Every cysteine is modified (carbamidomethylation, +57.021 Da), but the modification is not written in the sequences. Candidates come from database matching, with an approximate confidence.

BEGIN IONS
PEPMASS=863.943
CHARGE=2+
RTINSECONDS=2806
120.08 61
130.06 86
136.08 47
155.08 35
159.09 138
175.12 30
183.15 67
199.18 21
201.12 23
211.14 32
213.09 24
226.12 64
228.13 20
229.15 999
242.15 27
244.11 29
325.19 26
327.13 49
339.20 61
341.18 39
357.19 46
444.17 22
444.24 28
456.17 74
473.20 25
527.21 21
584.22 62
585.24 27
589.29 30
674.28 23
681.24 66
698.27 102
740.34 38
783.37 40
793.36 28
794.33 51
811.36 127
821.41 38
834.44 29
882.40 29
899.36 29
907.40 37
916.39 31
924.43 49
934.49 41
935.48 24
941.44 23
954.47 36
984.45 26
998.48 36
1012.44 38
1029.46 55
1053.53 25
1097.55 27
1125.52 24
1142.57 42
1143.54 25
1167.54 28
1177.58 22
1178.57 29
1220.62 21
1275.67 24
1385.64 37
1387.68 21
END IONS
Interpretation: FAPDNEQNILWGLPL
Match probability: 0.85
Chemical formula: C81H119N19O23
Calculated monoisotopic mass: 1725.8726 Da
Matched intensity: 47%
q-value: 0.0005
Observed mass: 1725.871 Da
Stretches of unproven order: F1-E6, Q7-N8, W11-G12, P14-L15
Assignments:
mz,ion
229.15,y2+
674.28,b6+
916.39,b8+
1029.46,b9+
1142.57,b10+
1385.64,b12+
211.14,y2-H2O+
899.36,b8-NH3+
1012.44,b9-NH3+
1125.52,b10-NH3+
213.09,int. PD
228.13,int. NI
244.11,int. WG
327.13,int. PDN
357.19,int. LWG
120.08,imm F
159.09,imm W

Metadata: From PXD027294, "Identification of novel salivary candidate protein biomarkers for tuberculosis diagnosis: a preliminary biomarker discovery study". The sample comes from Homo sapiens. Saliva from people presenting with symptoms suggestive of tuberculosis was profiled by label-free shotgun proteomics to find candidate diagnostic protein biomarkers. Eleven confirmed TB cases were age-matched with eleven patients with other respiratory diseases, and pooled TB and non-TB samples were also run. Conditions of this sample: material: saliva. Digestion: trypsin. The fragmentation method was HCD, and the measurements were made on Q Exactive.